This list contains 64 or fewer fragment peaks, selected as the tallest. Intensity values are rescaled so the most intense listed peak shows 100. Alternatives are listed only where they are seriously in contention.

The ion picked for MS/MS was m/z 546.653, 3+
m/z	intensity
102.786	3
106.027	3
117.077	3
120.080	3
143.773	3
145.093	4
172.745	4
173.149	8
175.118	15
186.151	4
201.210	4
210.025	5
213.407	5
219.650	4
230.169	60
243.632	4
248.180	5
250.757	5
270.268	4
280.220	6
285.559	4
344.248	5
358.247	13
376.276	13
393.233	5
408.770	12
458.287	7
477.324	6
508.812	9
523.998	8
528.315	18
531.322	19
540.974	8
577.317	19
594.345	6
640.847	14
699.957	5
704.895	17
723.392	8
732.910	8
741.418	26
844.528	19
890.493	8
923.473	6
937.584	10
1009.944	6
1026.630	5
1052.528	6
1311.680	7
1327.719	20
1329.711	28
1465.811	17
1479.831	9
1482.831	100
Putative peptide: (tmt)-K(tmt)QEAEW(diox)K(tmt)
Assignment confidence: strong
Mods: a TMT 6/10/11-plex tag on the N-terminus, a TMT 6/10/11-plex tag on K1, dioxidation on W6 and a TMT 6/10/11-plex tag on K7; Formula: C65[13C]12H123N14[15N]3O21; Monoisotopic mass: 1636.9393 Da; Share of listed intensity explained: 26%; Bond coverage: 5 of 6; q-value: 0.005; Protein: Clathrin light chain (CLTA, A0A8C0SKM9); Location: 381-387; Order taken from the database: K1-Q2
Matched peaks: [(376.276, "y1"), (594.345, "y2"), (723.392, "y3"), (923.473, "y5"), (358.247, "b2^2"), (844.528, "b3"), (458.287, "b4^2"), (577.317, "y2-NH3"), (540.974, "precursor-NH3^3"), (230.169, "intact tag")]

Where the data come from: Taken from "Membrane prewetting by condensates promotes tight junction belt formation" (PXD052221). Sample organism: Canis lupus familiaris. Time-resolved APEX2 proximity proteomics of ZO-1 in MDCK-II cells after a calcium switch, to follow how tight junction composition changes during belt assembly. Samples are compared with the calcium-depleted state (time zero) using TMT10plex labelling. Conditions of this sample: strain: MDCK-II. The protease used was trypsin. Instrument for these spectra: Orbitrap Fusion Lumos.